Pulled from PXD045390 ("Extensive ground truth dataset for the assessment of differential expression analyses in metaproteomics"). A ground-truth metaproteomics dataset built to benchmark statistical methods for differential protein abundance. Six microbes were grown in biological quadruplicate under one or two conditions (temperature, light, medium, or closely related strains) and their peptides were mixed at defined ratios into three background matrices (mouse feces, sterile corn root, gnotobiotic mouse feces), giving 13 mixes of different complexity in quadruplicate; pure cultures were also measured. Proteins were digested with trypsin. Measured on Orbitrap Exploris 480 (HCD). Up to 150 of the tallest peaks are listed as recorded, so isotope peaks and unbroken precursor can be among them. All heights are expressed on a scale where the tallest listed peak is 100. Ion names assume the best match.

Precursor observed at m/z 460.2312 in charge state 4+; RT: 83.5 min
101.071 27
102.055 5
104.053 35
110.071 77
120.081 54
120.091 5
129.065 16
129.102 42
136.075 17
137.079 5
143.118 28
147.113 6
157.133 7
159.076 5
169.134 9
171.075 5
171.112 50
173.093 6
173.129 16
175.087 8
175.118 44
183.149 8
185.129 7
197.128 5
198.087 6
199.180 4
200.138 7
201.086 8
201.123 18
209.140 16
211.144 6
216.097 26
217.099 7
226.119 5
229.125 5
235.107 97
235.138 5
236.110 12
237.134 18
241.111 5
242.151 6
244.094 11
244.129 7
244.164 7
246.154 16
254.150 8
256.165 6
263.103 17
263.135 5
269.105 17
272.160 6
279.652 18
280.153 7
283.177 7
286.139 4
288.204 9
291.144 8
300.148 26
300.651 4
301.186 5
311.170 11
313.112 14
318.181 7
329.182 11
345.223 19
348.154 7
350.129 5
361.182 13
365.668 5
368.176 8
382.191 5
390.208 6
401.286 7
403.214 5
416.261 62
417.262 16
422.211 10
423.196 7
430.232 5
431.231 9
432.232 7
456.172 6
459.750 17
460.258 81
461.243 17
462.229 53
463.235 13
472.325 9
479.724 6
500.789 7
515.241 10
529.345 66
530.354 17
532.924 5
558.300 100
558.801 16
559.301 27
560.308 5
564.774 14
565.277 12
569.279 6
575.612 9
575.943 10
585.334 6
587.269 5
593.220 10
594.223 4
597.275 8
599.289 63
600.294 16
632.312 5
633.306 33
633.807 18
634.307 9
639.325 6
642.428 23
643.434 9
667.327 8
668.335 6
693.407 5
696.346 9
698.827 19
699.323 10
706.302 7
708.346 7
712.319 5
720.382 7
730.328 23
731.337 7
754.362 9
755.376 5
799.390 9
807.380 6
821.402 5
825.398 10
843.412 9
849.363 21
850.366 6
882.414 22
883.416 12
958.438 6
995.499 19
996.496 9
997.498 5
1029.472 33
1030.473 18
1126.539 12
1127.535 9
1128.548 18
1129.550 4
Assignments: 110.071 [immonium H], 599.289 [y5], 462.229 [y4], 171.112 [b2], 175.118 [y1], 104.053 [immonium M], 633.306 [y11^2], 1029.472 [y9], 143.118 [a2], 216.097 [internal GAS], 300.148 [y5^2], 730.328 [y6], 995.499 [b10], 698.827 [y12^2], 1128.548 [y10], 633.807 [y11^2+i], 1030.473 [y9+i], 600.294 [y5+i], 564.774 [y10^2], 361.182 [y3], 463.235 [y4+i], 565.277 [y10^2+i], 311.170 [b4-H2O], 329.182 [b4], 699.323 [y12^2+i], 825.398 [y7-H2O], 575.943 [y16^3+i], 422.211 [y7^2], 515.241 [y9^2], 634.307 [y11^2+2i], 996.496 [b10+i], 843.412 [y7], 575.612 [y16^3], 254.150 [internal ASL-H2O], 368.176 [internal MHV], 291.144 [y5-H2O^2], 423.196 [internal HVAD], 731.337 [y6+i], 217.099 [internal GAS+i], 198.087 [internal GAS-H2O], 272.160 [internal ASL], 242.151 [b3], 479.724 [y8^2], 958.438 [y8], 365.668 [y6^2], 755.376 [y13^2], 102.055 [immonium E], 712.319 [y6-H2O], 532.924 [y14^3], 382.191 [internal LMH], 997.498 [b10+2i], 301.186 [a4], 1129.550 [y10+i], 300.651 [y5^2+i], 286.139 [internal VAD]
Peptide call: LGASLMHVADIMHTGER
Confidence: firm, 99%
Modifications: none | Molecular formula: C77H128N24O24S2 | Calculated monoisotopic mass: 1836.8975 Da | Precursor mass error: -1.0 ppm | Cleavages seen: 15 of 16 | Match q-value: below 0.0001 | Precursor neutral mass: 1836.896 Da | Order not shown by the fragments: G15-E16
Likely interfering peptide: DFDDDKLIAVAR, charge 3, m/z 459.90; its peaks: 246.154 [y2], 263.103 [b2], 345.223 [y3], 416.261 [y4], 529.345 [y5], 642.428 [y6], 849.363 [b7]